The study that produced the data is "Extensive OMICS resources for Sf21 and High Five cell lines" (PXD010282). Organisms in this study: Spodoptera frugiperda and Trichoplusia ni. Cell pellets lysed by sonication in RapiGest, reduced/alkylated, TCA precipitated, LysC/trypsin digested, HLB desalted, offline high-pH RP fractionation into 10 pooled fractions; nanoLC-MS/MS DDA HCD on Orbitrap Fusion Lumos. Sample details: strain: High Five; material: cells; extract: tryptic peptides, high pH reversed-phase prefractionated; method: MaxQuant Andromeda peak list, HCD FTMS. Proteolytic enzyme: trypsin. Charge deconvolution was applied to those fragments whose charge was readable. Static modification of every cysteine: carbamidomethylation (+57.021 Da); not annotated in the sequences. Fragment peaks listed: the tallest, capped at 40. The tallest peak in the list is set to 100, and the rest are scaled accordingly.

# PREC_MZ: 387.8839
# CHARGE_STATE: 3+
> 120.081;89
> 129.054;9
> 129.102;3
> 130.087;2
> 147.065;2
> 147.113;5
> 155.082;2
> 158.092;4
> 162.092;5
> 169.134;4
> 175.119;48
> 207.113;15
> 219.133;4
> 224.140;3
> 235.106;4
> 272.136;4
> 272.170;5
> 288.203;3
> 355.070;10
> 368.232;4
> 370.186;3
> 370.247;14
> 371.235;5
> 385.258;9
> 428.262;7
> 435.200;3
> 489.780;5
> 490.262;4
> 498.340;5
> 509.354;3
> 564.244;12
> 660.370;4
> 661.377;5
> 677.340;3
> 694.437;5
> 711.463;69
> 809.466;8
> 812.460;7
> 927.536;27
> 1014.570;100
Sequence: FSTDGRLPLR
Match confidence: near certain, 99%
Calculated mass: 1160.6302 Da
Cleavages seen: 7 of 9
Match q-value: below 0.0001
Residues whose order the peaks leave open: T3-D4, G5-R6
Fragment ions: imm(F) 120.08, y1-NH3 158.09, y1 175.12, a2 207.11, b2 235.11, y2 288.20, y3-NH3 368.23, y3 385.26, y4 498.34, y6-NH3 694.44, y6 711.46, y7-NH3 809.47, y8 927.54, y9 1014.57